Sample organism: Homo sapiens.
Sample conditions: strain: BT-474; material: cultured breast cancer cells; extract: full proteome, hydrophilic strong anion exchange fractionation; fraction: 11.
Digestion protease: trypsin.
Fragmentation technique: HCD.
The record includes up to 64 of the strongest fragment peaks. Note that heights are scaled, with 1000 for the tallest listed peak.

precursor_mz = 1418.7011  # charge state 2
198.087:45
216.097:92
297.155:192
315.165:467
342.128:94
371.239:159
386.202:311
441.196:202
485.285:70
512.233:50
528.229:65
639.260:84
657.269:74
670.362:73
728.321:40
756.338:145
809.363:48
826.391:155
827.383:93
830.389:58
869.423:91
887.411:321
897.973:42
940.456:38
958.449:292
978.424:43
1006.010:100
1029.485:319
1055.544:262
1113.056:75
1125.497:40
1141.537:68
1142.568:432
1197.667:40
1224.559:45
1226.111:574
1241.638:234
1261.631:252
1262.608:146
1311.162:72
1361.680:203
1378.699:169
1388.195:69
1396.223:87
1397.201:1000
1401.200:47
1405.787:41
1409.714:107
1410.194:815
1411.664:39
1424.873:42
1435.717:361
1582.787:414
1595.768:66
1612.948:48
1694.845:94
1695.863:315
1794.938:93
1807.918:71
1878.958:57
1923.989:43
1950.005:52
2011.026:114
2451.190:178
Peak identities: 1410.194 [precursor-NH3^2], 1226.111 [y23^2], 315.165 [b3], 1142.568 [y11], 1582.787 [y15], 1435.717 [y14], 887.411 [y8], 1029.485 [y10], 1695.863 [y16], 386.202 [b4], 958.449 [y9], 1055.544 [y20^2], 1261.631 [y24^2], 1241.638 [y12], 1361.680 [y26^2], 441.196 [PEDV internal], 297.155 [b3-H2O], 2451.190 [y23], 1378.699 [y13], 371.239 [y3], 826.391 [b8], 2011.026 [y19], 1006.010 [y19^2], 1694.845 [b16], 342.128 [PED internal], 1794.938 [y17], 216.097 [b2], 1113.056 [y21^2], 657.269 [PEDVSE internal], 670.362 [y6], 1311.162 [y25^2], 1807.918 [b17], 485.285 [y4], 1141.537 [b11], 1595.768 [b15], 528.229 [PEDVS internal], 830.389 [y7], 1878.958 [b18], 1950.005 [b19], 198.087 [b2-H2O], 1923.989 [y18], 897.973 [y17^2]
Candidate: (carb)-ATVAPEDVSEVIFGHVLAAGC(cam)GQNPVR (prob. 99%)
Elemental formula: C122H194N36O40S; Error: -3.4 ppm; Precursor neutral mass: 2835.388 Da; Stretches of unproven order: P5-E6, G22-Q23, P25-R27